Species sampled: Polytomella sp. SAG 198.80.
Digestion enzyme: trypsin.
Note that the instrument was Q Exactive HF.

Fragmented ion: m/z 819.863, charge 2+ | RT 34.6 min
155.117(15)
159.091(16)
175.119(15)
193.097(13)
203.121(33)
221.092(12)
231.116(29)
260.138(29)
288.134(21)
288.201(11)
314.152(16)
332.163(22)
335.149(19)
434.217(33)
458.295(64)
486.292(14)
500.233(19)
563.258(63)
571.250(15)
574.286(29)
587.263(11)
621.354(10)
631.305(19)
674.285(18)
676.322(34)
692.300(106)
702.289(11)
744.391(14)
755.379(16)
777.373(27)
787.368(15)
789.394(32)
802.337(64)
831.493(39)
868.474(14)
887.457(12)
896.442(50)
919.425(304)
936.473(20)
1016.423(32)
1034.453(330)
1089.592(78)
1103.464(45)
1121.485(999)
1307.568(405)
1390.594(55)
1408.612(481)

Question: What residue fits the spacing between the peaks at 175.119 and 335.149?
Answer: Gap of 160.030 observed, consistent with residue mass 160.031 for cysteine (C) with carbamidomethylation.

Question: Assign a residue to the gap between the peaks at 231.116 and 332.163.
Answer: Peak-to-peak difference 101.047; matches threonine (T), residue mass 101.048.

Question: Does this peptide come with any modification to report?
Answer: Yes - carbamidomethylation on C12.

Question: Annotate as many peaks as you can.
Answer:
  159.09 immonium W
  175.12 y1
  203.12 a2
  231.12 b2
  260.14 TW-CO internal
  288.13 TW internal
  314.15 b3-H2O
  332.16 b3
  335.15 y2
  434.22 y3
  500.23 b4-H2O
  563.26 y4
  587.26 b5-H2O
  674.29 y5-H2O
  692.30 y5
  702.29 b6-H2O
  919.43 y7
  1034.45 y8
  1121.49 y9
  1307.57 y10
  1390.59 y11-H2O
  1408.61 y11

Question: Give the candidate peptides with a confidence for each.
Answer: VMTWSDVQEEVC(+57.02)R
How sure: 99%
Other candidates: -

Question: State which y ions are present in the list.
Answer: y1, y2, y3, y4, y5, y7, y8, y9, y10 and y11.

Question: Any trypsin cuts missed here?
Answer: The peptide contains none.

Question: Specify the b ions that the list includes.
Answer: b2 and b3.

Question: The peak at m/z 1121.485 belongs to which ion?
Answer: The annotation at m/z 1121.485 is y9, which stands for the last 9 residues (SDVQEEVCR), charge 1+.